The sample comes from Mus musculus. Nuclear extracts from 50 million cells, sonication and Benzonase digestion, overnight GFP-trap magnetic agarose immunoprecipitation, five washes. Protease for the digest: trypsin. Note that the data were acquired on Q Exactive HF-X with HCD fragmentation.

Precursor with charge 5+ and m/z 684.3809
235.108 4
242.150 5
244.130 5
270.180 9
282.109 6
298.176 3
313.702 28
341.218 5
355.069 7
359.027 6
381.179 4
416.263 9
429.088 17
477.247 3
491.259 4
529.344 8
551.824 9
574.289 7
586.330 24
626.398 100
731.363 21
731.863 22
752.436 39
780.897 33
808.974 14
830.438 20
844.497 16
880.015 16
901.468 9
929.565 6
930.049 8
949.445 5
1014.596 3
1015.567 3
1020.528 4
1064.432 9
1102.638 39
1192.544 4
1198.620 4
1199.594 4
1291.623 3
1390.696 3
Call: AYKQDDDLDKVVAVVAALTTAKPEHLPLLQR, high
Modified residues: none; Error: +0.4 ppm; Explained intensity: 83%; Bond coverage: 17 of 30; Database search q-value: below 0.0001; Taxon: Mus musculus
Fragment assignments:
ion	m/z
y3+	416.263
y4+	529.344
y5+	626.398
y5++	313.702
y9+	1102.638
y9++	551.824
y13++	752.436
y14++	808.974
y15++	844.497
y16++	880.015
y17++	929.565
y19++	1014.596
b2+	235.108
b4+	491.259
b8+	949.445
b9+	1064.432
b10+	1192.544
b11+	1291.623
b12+	1390.696
b13++	731.363
b14++	780.897
b15++	830.438
b17++	901.468
b23-NH3++	1198.620
internal-LQ	242.150
internal-DK	244.130
internal-VVA	270.180
internal-AVVA	341.218
internal-PEHL	477.247
b13++ M+1	731.863